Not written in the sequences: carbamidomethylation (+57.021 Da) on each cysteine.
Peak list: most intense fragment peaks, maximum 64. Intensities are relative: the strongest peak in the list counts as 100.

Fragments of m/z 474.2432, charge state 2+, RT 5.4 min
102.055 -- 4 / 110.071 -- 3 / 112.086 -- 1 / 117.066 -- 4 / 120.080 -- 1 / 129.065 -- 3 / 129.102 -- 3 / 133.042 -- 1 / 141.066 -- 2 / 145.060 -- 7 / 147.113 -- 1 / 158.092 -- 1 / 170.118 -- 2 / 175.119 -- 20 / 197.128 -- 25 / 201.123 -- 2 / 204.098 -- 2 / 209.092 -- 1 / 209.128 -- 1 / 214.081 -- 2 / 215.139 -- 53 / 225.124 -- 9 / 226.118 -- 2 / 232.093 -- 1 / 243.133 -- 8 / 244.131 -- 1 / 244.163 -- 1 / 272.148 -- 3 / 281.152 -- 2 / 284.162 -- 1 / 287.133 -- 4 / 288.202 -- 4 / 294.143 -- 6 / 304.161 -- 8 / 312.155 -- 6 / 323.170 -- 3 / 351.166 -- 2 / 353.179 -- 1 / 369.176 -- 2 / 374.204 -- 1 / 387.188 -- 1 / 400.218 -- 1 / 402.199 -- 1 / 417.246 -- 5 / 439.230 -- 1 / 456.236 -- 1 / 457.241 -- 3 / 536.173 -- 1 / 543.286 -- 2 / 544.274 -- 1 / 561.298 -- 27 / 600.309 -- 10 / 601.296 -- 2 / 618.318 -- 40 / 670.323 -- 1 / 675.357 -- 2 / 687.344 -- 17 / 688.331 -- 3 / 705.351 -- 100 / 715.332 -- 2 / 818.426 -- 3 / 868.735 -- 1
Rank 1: ELSGSGLER
Estimated probability: 99%
Modified residues: none; Error: -0.1 ppm; Share of listed intensity explained: 81%; Bonds covered: 6 of 8
Labelled peaks:
102.055 -- 4 a_1 / 110.071 -- 3 ? / 112.086 -- 1 R-NH3 immonium / 117.066 -- 4 SG-CO internal / 120.080 -- 1 ? / 129.065 -- 3 ? / 129.102 -- 3 ? / 133.042 -- 1 ? / 141.066 -- 2 ? / 145.060 -- 7 SG internal / 147.113 -- 1 ? / 158.092 -- 1 y_1-NH3 / 170.118 -- 2 ? / 175.119 -- 20 y_1 / 197.128 -- 25 ? / 201.123 -- 2 LS internal / 204.098 -- 2 ? / 209.092 -- 1 ? / 209.128 -- 1 ? / 214.081 -- 2 SGS-H2O internal / 215.139 -- 53 a_2 / 225.124 -- 9 b_2-H2O / 226.118 -- 2 ? / 232.093 -- 1 SGS internal / 243.133 -- 8 b_2 / 244.131 -- 1 ? / 244.163 -- 1 ? / 272.148 -- 3 y_5-H2O++ / 281.152 -- 2 y_5++ / 284.162 -- 1 ? / 287.133 -- 4 y_2-NH3 / 288.202 -- 4 ? / 294.143 -- 6 ? / 304.161 -- 8 y_2 / 312.155 -- 6 b_3-H2O / 323.170 -- 3 ? / 351.166 -- 2 ? / 353.179 -- 1 y_7++ / 369.176 -- 2 b_4-H2O / 374.204 -- 1 ? / 387.188 -- 1 b_4 / 400.218 -- 1 y_3-NH3 / 402.199 -- 1 ? / 417.246 -- 5 y_3 / 439.230 -- 1 ? / 456.236 -- 1 ? / 457.241 -- 3 y_4-NH3 / 536.173 -- 1 ? / 543.286 -- 2 y_5-H2O / 544.274 -- 1 y_5-NH3 / 561.298 -- 27 y_5 / 600.309 -- 10 y_6-H2O / 601.296 -- 2 y_6-NH3 / 618.318 -- 40 y_6 / 670.323 -- 1 ? / 675.357 -- 2 ? / 687.344 -- 17 y_7-H2O / 688.331 -- 3 y_7-NH3 / 705.351 -- 100 y_7 / 715.332 -- 2 ? / 818.426 -- 3 ? / 868.735 -- 1 ?

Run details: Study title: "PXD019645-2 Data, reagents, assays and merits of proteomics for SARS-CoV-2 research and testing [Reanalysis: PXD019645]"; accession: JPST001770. The proteins were cleaved with trypsin. The data come from Orbitrap Fusion Lumos.